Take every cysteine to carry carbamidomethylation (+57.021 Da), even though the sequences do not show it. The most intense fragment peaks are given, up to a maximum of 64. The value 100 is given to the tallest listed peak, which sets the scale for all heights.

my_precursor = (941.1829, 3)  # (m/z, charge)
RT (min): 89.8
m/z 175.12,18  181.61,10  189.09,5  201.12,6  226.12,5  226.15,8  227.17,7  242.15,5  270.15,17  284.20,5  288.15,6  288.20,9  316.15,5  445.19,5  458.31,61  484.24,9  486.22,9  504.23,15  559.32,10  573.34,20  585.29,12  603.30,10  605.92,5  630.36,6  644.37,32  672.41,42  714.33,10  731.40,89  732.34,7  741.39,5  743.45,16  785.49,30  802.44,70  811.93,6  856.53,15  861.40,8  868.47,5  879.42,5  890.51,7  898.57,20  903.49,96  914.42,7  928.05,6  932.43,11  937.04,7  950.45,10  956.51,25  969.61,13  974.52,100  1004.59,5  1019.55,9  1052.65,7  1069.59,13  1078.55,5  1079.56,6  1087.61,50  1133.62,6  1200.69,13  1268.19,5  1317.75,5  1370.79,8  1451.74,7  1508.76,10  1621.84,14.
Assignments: {"y1": 175.12, "b2": 189.09, "internal VT": 201.12, "internal PK": 226.15, "internal LL": 227.17, "b3-H2O": 270.15, "internal LGL": 284.20, "b3": 288.15, "y2": 288.20, "internal VTD": 316.15, "internal TDVE": 445.19, "y4": 458.31, "b5-H2O": 486.22, "b5": 504.23, "internal PKYLG": 559.32, "y5": 573.34, "b6-H2O": 585.29, "b6": 603.30, "y6": 644.37, "internal PKYLGL": 672.41, "b7-H2O": 714.33, "y7": 731.40, "b7": 732.34, "y8": 802.44, "b8-H2O": 861.40, "b8": 879.42, "y9": 903.49, "b9-H2O": 932.43, "b9": 950.45, "y10-H2O": 956.51, "y10": 974.52, "y11-H2O": 1069.59, "y11": 1087.61, "y12": 1200.69, "y14": 1370.79, "b13": 1451.74, "b14": 1508.76, "b15": 1621.84}
Likeliest peptide: TSVTDVEFAPKYLGLLLATASADGIIR
Confidence: 0.99
Calculated mass: 2820.5273 Da | Matched intensity: 79% | From protein: Nucleoporin seh1 (Nup44A, Q7K2X8) | Residues: 115-141

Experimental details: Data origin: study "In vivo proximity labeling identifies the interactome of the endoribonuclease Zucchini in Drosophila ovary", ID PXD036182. Biological source: Drosophila melanogaster. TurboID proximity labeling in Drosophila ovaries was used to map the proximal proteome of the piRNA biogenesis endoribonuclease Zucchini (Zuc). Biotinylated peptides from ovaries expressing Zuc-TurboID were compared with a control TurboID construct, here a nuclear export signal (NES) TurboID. Sample details: material: ovary; genotype: transgenic Zucchini-TurboID; treatment: bait: Zucchini-TurboID; extract: streptavidin-enriched biotinylated peptides. The sample was digested using trypsin. Precursors were fragmented using HCD; instrument: Orbitrap Eclipse.